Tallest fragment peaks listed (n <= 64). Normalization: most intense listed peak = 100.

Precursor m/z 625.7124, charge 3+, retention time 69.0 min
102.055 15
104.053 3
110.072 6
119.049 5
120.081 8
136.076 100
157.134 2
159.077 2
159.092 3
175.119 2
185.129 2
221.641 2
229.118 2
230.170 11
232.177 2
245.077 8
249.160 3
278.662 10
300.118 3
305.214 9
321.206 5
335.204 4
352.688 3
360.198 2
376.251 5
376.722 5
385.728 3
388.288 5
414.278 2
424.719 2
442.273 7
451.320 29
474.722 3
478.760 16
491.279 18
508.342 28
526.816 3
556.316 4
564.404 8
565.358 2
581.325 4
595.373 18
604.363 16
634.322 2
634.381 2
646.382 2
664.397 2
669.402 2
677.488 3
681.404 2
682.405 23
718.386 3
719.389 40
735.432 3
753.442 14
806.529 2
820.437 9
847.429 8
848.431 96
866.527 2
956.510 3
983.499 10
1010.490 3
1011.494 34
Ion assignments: 102.055 (immonium E); 110.072 (immonium H); 221.641 (b1++); 278.662 (b2++); 305.214 (whole tag); 335.204 (b3++); 376.722 (b4-H2O++); 385.728 (b4++); 414.278 (a1); 442.273 (b1); 451.320 (y1); 478.760 (b6++); 556.316 (b2); 564.404 (y2); 669.402 (b3); 677.488 (y3); 806.529 (y4); 956.510 (b6)
ID: (+304.21)-HNITADIELIK(+304.21) [almost certain]
Calculated mass: 1874.1122 Da
Precursor mass error: +1.7 ppm
Cleavages seen: 9 of 10
From protein: Probable cinnamyl alcohol dehydrogenase 9 (CAD9, P42734)
Protein positions: 319-329

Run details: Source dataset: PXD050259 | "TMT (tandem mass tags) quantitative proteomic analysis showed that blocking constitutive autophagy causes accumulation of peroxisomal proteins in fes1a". The sample derives from Arabidopsis thaliana. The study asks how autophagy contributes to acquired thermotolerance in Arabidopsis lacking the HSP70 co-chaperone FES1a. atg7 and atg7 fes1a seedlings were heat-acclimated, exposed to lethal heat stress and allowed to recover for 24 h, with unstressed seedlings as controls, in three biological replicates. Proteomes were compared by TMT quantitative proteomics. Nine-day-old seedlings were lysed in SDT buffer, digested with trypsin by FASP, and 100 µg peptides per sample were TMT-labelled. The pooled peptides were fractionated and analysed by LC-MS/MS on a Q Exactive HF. Protease: trypsin. Data were collected with HCD fragmentation on Q Exactive HF.